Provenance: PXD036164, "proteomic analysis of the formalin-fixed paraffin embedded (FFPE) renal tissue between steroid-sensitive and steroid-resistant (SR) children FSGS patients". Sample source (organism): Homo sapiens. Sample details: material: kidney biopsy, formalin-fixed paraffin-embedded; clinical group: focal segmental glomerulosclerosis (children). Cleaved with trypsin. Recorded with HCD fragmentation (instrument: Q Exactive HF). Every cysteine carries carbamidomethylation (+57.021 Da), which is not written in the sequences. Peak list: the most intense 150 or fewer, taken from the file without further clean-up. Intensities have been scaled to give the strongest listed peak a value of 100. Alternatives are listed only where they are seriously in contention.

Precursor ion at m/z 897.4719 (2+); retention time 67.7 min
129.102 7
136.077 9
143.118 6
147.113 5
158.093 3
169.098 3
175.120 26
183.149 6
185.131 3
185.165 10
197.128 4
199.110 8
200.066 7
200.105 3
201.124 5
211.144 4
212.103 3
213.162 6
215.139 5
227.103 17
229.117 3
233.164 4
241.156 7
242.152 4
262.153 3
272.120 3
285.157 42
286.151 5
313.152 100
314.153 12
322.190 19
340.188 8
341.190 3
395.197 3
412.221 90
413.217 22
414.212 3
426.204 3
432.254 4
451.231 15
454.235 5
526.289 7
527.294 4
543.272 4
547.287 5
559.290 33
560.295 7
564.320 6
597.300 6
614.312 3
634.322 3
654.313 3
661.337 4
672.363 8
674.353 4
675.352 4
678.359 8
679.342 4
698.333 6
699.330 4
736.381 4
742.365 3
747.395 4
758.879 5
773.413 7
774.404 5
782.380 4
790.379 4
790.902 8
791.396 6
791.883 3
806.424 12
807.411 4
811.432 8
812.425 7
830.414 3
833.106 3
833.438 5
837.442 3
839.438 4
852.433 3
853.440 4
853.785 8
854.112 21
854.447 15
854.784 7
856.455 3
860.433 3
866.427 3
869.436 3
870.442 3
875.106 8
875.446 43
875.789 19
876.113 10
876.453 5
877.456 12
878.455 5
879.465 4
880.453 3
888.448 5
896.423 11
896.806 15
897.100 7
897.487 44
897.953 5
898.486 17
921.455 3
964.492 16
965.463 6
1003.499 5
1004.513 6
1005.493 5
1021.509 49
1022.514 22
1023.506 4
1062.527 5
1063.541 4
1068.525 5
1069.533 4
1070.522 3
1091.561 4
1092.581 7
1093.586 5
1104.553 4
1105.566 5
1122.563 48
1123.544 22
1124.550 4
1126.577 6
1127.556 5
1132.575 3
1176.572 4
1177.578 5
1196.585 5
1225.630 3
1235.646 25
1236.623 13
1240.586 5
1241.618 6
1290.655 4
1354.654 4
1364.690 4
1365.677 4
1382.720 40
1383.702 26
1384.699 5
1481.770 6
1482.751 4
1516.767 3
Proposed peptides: {"(+27.99)-GNLVFLTGSAQNIEFR": "fairly confident"}
Theoretical neutral mass: 1792.9108 Da
Precursor error: +10.3 ppm
Bond coverage: 14 of 15
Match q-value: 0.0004
Source protein: Cubilin (CUBN, O60494)
Position in protein: 49-64
Species: Homo sapiens
Observed mass: 1792.929 Da
Order not shown by the fragments: G1-N2
Labelled peaks:
- y1-NH3, 158.093
- y1, 175.120
- int(LV-CO), 185.165
- int(LT-H2O), 197.128
- b2, 200.066
- int(AQ), 200.105
- int(LV), 213.162
- int(LT), 215.139
- a3, 285.157
- b3, 313.152
- b3 iso1, 314.153
- y2, 322.190
- b4-NH3, 395.197
- b4, 412.221
- y3, 451.231
- y4-NH3, 547.287
- b5, 559.290
- b5 iso1, 560.295
- y4, 564.320
- y5-NH3, 661.337
- b6, 672.363
- y5, 678.359
- b7, 773.413
- y6, 806.424
- b8-H2O, 812.425
- y7-NH3, 860.433
- y7, 877.456
- y7 iso1, 878.455
- y7 iso2, 879.465
- prec-H2O²⁺, 888.448
- y8, 964.492
- y9-H2O, 1003.499
- y9, 1021.509
- y9 iso1, 1022.514
- y10-H2O, 1104.553
- y10, 1122.563
- y11, 1235.646
- y12-H2O, 1364.690
- y12-NH3, 1365.677
- y12, 1382.720
- y13, 1481.770